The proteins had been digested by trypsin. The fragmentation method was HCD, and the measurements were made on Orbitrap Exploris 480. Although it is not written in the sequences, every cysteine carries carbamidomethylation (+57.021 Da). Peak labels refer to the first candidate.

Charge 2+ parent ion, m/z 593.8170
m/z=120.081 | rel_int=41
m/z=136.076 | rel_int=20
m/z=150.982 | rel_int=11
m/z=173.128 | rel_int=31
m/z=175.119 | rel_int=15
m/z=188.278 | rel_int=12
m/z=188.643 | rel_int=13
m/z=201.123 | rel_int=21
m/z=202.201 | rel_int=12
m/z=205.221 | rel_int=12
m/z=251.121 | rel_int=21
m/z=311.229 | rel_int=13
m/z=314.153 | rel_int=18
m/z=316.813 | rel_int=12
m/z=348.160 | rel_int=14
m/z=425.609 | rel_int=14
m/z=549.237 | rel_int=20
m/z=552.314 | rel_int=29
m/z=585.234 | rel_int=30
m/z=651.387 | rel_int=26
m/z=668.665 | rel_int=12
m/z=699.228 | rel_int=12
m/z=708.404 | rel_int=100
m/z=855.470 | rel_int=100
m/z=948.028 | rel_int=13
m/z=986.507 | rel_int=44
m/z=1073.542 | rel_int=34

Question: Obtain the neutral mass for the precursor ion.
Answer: From (m/z − 1.00728) × 2 we get 1185.619 Da.

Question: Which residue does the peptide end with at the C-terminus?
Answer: R, that is, arginine.

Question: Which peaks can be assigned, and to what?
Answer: {"y1": 175.119, "y4": 552.314, "y5": 651.387, "y6": 708.404, "y7": 855.470, "y8": 986.507, "y9": 1073.542, "b2": 201.123, "b3-18": 314.153, "a2": 173.128, "immonium F": 120.081, "immonium Y": 136.076}

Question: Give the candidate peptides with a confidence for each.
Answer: LSMFGVTYLR
How sure: 99%

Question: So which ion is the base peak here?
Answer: m/z 708.404, ion y6, the last 6 residues (GVTYLR), charge 1+.

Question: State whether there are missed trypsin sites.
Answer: Zero.

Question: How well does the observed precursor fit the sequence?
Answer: Using the theoretical m/z of 593.8181, one obtains an error of -1.8 ppm.